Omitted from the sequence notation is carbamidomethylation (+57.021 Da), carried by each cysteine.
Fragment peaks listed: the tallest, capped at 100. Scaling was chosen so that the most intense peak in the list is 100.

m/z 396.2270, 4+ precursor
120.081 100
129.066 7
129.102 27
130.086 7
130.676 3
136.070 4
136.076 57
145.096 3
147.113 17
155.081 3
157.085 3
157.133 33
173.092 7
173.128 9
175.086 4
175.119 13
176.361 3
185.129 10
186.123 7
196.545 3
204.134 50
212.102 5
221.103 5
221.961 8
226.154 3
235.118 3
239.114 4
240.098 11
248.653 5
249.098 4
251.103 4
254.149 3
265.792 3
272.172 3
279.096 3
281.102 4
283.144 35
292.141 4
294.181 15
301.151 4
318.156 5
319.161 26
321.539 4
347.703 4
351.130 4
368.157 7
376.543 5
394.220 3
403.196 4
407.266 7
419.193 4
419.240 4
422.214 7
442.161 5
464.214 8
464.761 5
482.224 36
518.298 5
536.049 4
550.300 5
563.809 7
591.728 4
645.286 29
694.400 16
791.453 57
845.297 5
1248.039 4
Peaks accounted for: a2 157.133, y1 175.119, b2 185.129, y4^2 248.653, y6^2 347.703, y8^2 464.761, y10^2 563.809, y6 694.400
Peptide: ALATVPTHPPTHALR
Estimated probability: 0.99
Calculated mass: 1580.8787 Da
Precursor mass error: +0.1 ppm
Intensity explained: 12%
Cleavages seen: 6 of 14
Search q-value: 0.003

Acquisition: The peptides come from proteins digested with trypsin. Data acquired on Orbitrap Fusion.